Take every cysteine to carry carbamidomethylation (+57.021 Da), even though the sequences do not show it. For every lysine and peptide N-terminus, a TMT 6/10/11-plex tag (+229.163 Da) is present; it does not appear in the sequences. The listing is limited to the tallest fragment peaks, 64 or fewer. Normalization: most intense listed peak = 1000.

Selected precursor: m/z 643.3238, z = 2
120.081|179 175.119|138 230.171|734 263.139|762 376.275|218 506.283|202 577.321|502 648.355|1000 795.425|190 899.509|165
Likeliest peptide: EFAAFPMPF (confidence 99%)
Mods: only the fixed ones; Molecular formula: C61[13C]4H89N10[15N]O14S; Mass error: -6.6 ppm; Share of listed intensity explained: 87%; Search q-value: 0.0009; Species: Danio rerio; Precursor neutral mass: 1284.633 Da; Specificity: one end was not made by the enzyme; Residues whose order the peaks leave open: E1-F2, P6-M7, P8-F9
Fragment ions:
120.081  imm. F
230.171  cleaved tag
263.139  y2
506.283  b2
577.321  b3
648.355  b4
795.425  b5

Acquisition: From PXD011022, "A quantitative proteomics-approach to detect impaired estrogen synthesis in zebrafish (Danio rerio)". This one is from Danio rerio. The sample: material: testis; time: 21 days exposure. The protease here was trypsin. Spectrometer: Q Exactive.